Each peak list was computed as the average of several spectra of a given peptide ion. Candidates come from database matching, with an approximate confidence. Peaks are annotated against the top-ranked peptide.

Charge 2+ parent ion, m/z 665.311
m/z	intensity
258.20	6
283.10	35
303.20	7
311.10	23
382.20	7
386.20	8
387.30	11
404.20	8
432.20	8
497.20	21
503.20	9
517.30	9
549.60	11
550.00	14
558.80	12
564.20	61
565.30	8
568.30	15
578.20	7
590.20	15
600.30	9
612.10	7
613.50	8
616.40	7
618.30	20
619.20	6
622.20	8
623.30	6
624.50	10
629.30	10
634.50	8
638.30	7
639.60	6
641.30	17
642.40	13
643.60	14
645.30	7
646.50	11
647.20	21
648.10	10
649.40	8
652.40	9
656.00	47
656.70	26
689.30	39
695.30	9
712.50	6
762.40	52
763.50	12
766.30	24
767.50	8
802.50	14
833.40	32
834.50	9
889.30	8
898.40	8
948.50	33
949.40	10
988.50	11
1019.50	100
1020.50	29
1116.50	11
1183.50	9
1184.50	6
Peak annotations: 404.20 is y3 +QEK, 564.20 is y4 +C[Carbamidomethyl], 762.40 is y6 +VV, 833.40 is y7 +A, 948.50 is y8 +D, 1019.50 is y9 +A, 311.10 is b2 +YF, 382.20 is b3 +A, 497.20 is b4 +D, 568.30 is b5 +A, 766.30 is b7 +VV, 1183.50 is b10 +C[Carbamidomethyl]QE, 258.20 is y2-H2O, 386.20 is y3-H2O, 645.30 is y5-H2O, 283.10 is a2, 898.40 is a8, 656.00 is p-H2O++, 565.30 is y4 isotope, 763.50 is y6 isotope, 834.50 is y7 isotope, 949.40 is y8 isotope, 1020.50 is y9 isotope, 1184.50 is b10 isotope
First choice: YFADAVVC[Carbamidomethyl]QEK
Probability: 0.99
Calculated mass: 1328.6071 Da | Explained intensity: 56% | From protein: Pre-mRNA-splicing factor brr2 (brr2, Q9UT24) | Protein's organism: Schizosaccharomyces pombe | Stretches of unproven order: Y1-F2, Q9-E10

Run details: The biological source of the sample is Schizosaccharomyces pombe. These are CID spectra. MS2 resolution: low (0.5 m/z tolerance).